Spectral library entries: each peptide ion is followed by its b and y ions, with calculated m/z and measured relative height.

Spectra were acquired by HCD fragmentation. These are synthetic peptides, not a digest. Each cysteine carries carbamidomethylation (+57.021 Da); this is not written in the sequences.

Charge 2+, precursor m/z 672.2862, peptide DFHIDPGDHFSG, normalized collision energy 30
163.071 4 y2
310.140 8 y3
400.162 100 b3
447.199 13 y4
513.246 25 b4
517.720 54 b9++
541.239 35 y10++
562.226 2 y5
591.254 15 b10++
614.773 7 y11++
628.273 61 b5
634.770 8 b11++
716.300 94 y7
782.347 9 b7
831.327 18 y8
897.374 31 b8
944.411 16 y9
1034.433 12 b9

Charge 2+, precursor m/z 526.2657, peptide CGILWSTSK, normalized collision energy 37
147.113 22 y1
218.059 100 b2
234.145 32 y2
331.143 70 b3
335.193 29 y3
422.225 66 y4
608.304 60 y5
721.388 56 y6
834.472 11 y7
891.493 14 y8

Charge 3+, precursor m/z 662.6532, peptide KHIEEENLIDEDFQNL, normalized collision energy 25
132.102 20 y1
246.145 49 y2
266.161 4 b2
374.203 9 y3
379.245 5 b3
440.712 23 b7++
497.254 67 b8++
508.288 4 b4
521.272 2 y4
553.796 30 b9++
611.309 22 b10++
637.330 3 b5
675.830 13 b11++
733.344 100 b12++
766.373 7 b6
806.878 30 b13++
870.907 45 b14++
880.416 26 b7
927.929 25 b15++
929.429 5 y15++
993.500 44 b8
1106.584 13 b9
1221.611 3 b10
1350.654 2 b11

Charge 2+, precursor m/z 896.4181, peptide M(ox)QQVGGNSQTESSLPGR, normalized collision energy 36
175.119 16 y1
232.140 7 y2
276.101 55 b2
329.193 100 y3
404.160 63 b3
442.277 14 y4
503.228 8 b4
529.309 13 y5
616.341 31 y6
745.384 12 y7
846.432 19 y8
974.490 8 y9
1061.522 17 y10
1175.565 8 y11
1232.587 17 y12
1289.608 84 y13
1388.676 34 y14
1516.735 10 y15

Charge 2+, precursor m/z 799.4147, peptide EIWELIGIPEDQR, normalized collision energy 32
175.119 8 y1
303.178 54 y2
429.213 24 b3
558.256 32 b4
644.300 83 y5
671.340 13 b5
757.384 17 y6
814.405 100 y7
927.489 58 y8
1040.573 24 y9
1169.616 12 y10
1355.695 7 y11

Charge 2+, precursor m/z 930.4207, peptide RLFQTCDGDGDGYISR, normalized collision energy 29
175.119 10 y1
262.151 4 y2
545.319 4 b4
595.320 90 y5
767.368 60 y7
921.425 100 b7
939.417 60 y9
1054.444 1 y10
1093.473 51 b9
1214.474 2 y11
1265.521 48 b11
1322.543 5 b12
1485.606 4 b13
1590.649 2 y14
1703.733 4 y15